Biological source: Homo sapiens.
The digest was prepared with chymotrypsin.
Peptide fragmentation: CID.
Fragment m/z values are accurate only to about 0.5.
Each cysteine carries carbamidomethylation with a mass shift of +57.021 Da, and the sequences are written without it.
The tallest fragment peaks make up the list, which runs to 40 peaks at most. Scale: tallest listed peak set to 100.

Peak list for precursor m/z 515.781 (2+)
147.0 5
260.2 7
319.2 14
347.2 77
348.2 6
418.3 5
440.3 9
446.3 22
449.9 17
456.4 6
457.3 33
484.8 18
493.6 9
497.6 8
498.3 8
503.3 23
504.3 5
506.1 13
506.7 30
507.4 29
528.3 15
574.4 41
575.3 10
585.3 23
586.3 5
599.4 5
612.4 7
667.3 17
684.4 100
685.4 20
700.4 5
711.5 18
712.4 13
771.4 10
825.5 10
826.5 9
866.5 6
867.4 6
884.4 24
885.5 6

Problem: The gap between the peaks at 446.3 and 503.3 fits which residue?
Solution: The separation is 57.0, consistent with glycine (G) at residue mass 57.0.

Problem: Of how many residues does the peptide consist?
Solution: It contains 11 residues.

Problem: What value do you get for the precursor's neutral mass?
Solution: Computed: 1029.547 Da. Method: (m/z − 1.00728) × 2.

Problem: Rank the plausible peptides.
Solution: SGVNVAGVSLQ
Chance of being right: 0.99
Lower-ranked matches: -

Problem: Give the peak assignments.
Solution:
147.0,y1
260.2,y2
347.2,y3
446.3,y4
503.3,y5
574.4,y6
457.3,b5
528.3,b6
585.3,b7
684.4,b8
771.4,b9
884.4,b10
440.3,b5-NH3
667.3,b8-NH3
866.5,b10-H2O
506.7,precursor-H2O²⁺
504.3,y5 isotope
575.3,y6 isotope
586.3,b7 isotope
685.4,b8 isotope
885.5,b10 isotope

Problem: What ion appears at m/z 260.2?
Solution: m/z: 260.2 | Ion: y2 | Description: the last 2 residues (LQ), charge 1+

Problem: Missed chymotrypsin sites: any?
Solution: 1 altogether: after L10.

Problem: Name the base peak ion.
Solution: The peak at m/z 684.4 comes from b8, that is, the first 8 residues (SGVNVAGV), charge 1+.